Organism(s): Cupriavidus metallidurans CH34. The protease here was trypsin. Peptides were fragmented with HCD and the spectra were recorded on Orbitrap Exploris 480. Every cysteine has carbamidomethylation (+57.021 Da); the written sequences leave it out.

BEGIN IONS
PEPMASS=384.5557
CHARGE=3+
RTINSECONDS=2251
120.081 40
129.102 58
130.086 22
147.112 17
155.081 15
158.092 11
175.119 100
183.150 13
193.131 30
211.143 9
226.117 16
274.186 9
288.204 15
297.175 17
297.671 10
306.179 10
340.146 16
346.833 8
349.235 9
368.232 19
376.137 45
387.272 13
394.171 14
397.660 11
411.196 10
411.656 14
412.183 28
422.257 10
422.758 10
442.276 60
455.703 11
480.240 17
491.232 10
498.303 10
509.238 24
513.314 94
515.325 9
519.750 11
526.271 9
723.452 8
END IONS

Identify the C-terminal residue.
R (arginine).

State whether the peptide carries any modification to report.
No modifications to list.

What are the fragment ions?
175.119 is y1 | 513.314 is y5 | 442.276 is y4 | 193.131 is y3²⁺ | 412.183 is b4-NH3 | 509.238 is b5-NH3 | 368.232 is y3-NH3 | 226.117 is int AGP | 288.204 is y2 | 155.081 is int GP | 183.150 is int PL-CO | 158.092 is a2 | 411.196 is b4-H2O | 211.143 is int PL | 723.452 is y7

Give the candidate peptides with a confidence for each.
QGKDPLAGPLR
Confidence in the match: high, 99%

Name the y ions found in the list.
y1, y2, y3, y4, y5 and y7.

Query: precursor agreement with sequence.
-0.5 ppm, based on a calculated m/z of 384.5559.